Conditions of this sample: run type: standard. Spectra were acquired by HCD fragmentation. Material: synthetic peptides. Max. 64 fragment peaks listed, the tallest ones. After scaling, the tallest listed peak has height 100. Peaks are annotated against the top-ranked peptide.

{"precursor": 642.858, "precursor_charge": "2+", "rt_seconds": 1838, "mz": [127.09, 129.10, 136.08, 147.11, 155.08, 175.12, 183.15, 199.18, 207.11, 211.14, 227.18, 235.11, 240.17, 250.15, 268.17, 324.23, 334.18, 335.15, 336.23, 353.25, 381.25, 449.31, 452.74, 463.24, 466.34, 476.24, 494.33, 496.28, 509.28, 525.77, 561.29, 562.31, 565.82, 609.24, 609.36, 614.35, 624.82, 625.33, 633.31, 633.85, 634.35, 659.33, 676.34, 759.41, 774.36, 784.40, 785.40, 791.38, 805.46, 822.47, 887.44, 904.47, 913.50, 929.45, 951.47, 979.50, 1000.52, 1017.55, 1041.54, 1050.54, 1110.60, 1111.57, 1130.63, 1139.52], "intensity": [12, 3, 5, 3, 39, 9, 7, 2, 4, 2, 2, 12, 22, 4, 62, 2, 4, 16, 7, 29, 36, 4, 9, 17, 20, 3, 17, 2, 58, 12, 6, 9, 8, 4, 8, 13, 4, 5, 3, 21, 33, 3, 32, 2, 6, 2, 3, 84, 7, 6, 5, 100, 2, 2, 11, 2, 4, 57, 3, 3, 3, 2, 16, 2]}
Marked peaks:
- 904.47: y7
- 791.38: y6
- 268.17: b3
- 509.28: y8++
- 1017.55: y8
- 155.08: b2
- 381.25: b4
- 634.35: precursor-NH3++
- 353.25: a4
- 240.17: a3
- 633.85: precursor-H2O++
- 466.34: a5
- 494.33: b5
- 463.24: y3
- 335.15: y2
- 1130.63: y9
- 614.35: y10++
- 127.09: a2
- 175.12: y1
- 562.31: y4
- 452.74: y7++
- 565.82: y9++
- 609.36: b6
- 183.15: internal PI-CO
- 774.36: y6-NH3
- 822.47: b8
- 887.44: y7-NH3
- 1000.52: y8-NH3
- 250.15: b3-H2O
- 659.33: y5-NH3
- 1110.60: b10
- 324.23: internal PIL
- 199.18: internal IL-CO
- 211.14: internal PI
- 227.18: internal IL
Peptide candidates: {"GPILLDNVKC[+57.0215]R": "very strong, 99%"}
Chemical formula: C55H97N17O16S | Theoretical neutral mass: 1283.7020 Da | Explained intensity: 83% | Cleavages seen: 10 of 10 | Measured neutral mass: 1283.701 Da | Stretches of unproven order: none